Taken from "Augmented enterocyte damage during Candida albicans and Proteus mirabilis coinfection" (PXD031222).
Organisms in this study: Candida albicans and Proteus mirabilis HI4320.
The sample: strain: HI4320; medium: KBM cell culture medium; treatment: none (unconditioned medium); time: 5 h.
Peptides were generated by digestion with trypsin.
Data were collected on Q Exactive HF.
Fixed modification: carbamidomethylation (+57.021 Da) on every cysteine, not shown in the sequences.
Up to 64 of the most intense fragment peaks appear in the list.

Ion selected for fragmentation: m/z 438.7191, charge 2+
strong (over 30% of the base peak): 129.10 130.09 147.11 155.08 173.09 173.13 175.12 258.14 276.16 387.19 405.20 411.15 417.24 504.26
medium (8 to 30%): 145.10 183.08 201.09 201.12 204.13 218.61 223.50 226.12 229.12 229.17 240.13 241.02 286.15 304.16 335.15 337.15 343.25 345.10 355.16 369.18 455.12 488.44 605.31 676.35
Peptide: EAATVEEK
Confidence: secure
Next best: none found
PTMs: none; Elemental formula: C36H61N9O16; Monoisotopic mass: 875.4236 Da; Share of listed intensity explained: 60%; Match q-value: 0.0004; Order taken from the database: E1-A2
Peak labels: y1-18 at 129.10, y1-17 at 130.09, y1 at 147.11, a2 at 173.09, int TV-28 at 173.13, b2-18 at 183.08, b2 at 201.09, int TV at 201.12, int VE at 229.12, y2-18 at 258.14, y2 at 276.16, b4-18 at 355.16, y3-18 at 387.19, y3 at 405.20, y4 at 504.26, y5 at 605.31, y6 at 676.35